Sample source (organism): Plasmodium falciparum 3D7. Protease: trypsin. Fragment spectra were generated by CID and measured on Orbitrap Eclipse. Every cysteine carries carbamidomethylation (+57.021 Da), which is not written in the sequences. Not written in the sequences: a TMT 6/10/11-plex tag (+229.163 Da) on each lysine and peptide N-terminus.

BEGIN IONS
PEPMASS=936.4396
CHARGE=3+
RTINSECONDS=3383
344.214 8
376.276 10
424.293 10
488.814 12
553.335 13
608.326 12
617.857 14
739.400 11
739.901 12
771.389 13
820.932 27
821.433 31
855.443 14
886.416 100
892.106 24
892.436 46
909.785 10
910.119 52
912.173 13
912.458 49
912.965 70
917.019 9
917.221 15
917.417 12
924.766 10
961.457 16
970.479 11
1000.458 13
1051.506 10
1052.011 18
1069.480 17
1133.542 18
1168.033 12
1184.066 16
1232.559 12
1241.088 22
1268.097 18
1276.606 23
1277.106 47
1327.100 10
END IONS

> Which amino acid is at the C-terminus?
It is lysine (K).

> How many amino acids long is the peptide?
The peptide has 16 residues.

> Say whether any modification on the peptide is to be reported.
Yes. Modification list: phosphorylation on S7.

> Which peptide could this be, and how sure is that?
NTYYDNS(+79.97)YNEEEENKK
Reliability: very high, 99%

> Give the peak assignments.
- b1, 344.214
- y1, 376.276
- y3++, 424.293
- y4++, 488.814
- y5++, 553.335
- b3, 608.326
- y6++, 617.857
- y8++, 739.400
- y8++ 13C, 739.901
- b4, 771.389
- y9++, 820.932
- y9++ 13C, 821.433
- y10-H3PO4++, 855.443
- b5, 886.416
- y11-H3PO4++, 912.458
- y11-H3PO4++ 13C, 912.965
- y11++, 961.457
- b6, 1000.458
- y13-H3PO4++, 1051.506
- y13-H3PO4++ 13C, 1052.011
- b7-H3PO4, 1069.480
- y15++, 1232.559

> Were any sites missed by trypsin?
Yes; the enzyme missed 1, after K15.

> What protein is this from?
Pre-mRNA-processing ATP-dependent RNA helicase PRP5, putative (PF3D7_0508700, Q8I416), residues 56 to 71.